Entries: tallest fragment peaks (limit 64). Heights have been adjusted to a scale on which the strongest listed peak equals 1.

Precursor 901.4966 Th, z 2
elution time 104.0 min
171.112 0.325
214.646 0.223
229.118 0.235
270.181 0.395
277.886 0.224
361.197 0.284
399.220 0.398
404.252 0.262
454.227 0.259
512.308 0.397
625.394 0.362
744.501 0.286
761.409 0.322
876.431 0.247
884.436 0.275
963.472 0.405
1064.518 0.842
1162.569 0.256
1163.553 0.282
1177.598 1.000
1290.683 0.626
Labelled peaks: 404.25 is y4; 761.41 is y7 +NKD; 876.43 is y8 +D; 963.47 is y9 +S; 1064.52 is y10 +T; 1177.60 is y11 +L; 1290.68 is y12 +L; 171.11 is b2 +GI; 270.18 is b3 +V; 399.22 is b4 +E; 512.31 is b5 +L; 625.39 is b6 +L; 229.12 is int VE
Hits:
- GIVELLLTSDNKDGLSK, probability 0.99
PTMs: none
Molecular formula: C78H136N20O28
Precursor mass error: -2.6 ppm
Intensity explained: 74%
Backbone bonds with an ion: 10 of 16
Protein match: Beta-galactosidase-1-like protein 2 (GLB1L2, Q8IW92)
Residues: 223-239
Order not shown by the fragments: G1-I2, N11-D13, G14-K17

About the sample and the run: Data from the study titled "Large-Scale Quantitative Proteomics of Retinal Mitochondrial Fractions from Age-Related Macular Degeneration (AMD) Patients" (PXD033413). The material is from Homo sapiens. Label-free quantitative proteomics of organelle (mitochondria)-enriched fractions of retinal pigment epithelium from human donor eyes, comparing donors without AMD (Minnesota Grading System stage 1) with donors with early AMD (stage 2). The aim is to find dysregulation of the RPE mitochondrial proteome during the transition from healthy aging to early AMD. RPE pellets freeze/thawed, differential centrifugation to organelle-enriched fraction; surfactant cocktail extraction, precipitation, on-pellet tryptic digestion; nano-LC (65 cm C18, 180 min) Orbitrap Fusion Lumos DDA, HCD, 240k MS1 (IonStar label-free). Sample conditions: material: retinal pigment epithelium, organelle-enriched fraction; clinical group: no AMD (Minnesota Grading System stage 1). Proteolysis was carried out with trypsin. The mass spectrometer used for acquisition was Orbitrap Fusion Lumos.